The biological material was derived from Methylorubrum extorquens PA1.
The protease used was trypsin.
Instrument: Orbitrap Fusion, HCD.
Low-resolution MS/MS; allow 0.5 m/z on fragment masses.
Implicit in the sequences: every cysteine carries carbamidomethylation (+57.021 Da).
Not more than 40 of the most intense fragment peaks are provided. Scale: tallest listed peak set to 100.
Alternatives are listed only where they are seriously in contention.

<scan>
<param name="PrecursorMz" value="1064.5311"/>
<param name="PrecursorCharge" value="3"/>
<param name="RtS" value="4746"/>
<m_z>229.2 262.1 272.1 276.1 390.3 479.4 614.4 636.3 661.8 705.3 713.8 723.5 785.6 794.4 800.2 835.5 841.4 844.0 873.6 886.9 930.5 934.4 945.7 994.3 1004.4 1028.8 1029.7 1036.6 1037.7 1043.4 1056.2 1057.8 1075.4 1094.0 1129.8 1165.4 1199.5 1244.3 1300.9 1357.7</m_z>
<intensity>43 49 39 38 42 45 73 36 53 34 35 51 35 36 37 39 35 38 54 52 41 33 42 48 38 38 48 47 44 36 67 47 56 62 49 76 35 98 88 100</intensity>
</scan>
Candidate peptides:
1. IRNPNTGEFESVVSRDGQSLAASALIGCTAA: 90%
Modifications: only the fixed ones
Elemental formula: C133H219N41O48S
Error: +1.2 ppm
Matched intensity: 34%
Precursor neutral mass: 3190.571 Da
Fragment annotation: 262.1 = y3; 479.4 = y5; 705.3 = y7; 844.0 = b15++; 934.4 = y10; 994.3 = b18++; 1029.7 = b9; 1094.0 = b20++; 1129.8 = b21++; 1165.4 = b22++; 1244.3 = b24++; 1300.9 = b25++